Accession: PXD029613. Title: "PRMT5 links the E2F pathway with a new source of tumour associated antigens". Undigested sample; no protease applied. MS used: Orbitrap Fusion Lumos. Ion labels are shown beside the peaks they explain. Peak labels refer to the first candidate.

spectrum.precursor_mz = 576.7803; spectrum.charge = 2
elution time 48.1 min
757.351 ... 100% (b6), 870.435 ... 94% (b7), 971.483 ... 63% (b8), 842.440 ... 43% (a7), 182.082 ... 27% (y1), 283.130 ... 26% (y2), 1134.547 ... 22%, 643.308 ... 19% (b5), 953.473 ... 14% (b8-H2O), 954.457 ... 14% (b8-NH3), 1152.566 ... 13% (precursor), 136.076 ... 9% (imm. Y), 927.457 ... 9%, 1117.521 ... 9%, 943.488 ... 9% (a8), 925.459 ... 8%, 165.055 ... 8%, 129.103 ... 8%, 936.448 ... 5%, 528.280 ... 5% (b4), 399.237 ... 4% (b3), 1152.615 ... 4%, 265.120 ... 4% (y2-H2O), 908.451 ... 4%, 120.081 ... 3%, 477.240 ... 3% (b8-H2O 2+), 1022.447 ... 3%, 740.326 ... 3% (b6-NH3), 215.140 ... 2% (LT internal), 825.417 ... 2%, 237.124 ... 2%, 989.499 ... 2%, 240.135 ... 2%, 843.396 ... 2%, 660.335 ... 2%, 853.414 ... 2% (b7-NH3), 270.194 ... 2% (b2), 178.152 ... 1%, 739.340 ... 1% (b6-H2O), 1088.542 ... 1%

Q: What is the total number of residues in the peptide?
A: Its length is 9 residues.

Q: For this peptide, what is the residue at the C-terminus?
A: It is tyrosine (Y).

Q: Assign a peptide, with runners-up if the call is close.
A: {"RIEEDNLTY": 0.99}

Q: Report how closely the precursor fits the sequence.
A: The expected m/z is 576.7802, making the error +0.2 ppm.

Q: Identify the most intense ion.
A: At m/z 757.351: b6, corresponding to the first 6 residues (RIEEDN), charge 1+.

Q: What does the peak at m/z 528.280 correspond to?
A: For m/z 528.280, the assignment is b4: the first 4 residues (RIEE), charge 1+.